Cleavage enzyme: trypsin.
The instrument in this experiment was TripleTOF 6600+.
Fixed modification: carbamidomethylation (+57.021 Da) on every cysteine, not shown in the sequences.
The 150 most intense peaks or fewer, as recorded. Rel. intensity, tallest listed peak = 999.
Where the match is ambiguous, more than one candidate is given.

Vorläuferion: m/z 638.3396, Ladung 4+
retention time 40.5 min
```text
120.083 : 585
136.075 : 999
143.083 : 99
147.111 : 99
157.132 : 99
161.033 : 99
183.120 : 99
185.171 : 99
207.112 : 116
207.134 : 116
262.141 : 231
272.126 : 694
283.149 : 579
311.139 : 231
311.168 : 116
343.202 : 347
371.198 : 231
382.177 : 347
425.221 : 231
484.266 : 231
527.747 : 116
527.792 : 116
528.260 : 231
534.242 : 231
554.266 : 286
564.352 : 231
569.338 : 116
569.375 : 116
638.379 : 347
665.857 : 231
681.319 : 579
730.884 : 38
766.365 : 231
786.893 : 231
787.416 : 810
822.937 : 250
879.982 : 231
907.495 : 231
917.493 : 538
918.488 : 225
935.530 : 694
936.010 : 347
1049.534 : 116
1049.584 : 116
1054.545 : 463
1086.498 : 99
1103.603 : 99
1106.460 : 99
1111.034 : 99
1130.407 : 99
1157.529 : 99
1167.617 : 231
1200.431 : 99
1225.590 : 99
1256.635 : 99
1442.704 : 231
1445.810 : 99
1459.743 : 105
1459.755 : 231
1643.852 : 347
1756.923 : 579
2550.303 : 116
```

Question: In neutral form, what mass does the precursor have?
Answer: The m/z less the proton mass (1.00728), all multiplied by 4, is 2549.329 Da.

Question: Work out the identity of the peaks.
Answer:
ion	m/z
imm. F	120.083
imm. Y	136.075
internal AA	143.083
internal AAE	272.126
a(2)+	283.149
b(2)+	311.139
b(3)+	382.177
y(4)+	564.352
y(10)++	665.857
b(6)+	681.319
b(8)+	907.495
y(7)+	917.493
y(15)++	935.530
y(17)++	1049.584
y(8)+	1054.545
y(9)+	1167.617
y(11)-NH3+	1442.704
y(11)+	1459.743
y(13)+	1643.852
y(14)+	1756.923

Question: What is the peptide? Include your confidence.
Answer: FYAAEVILALEYLHTHDIIYR
Reliability: 99%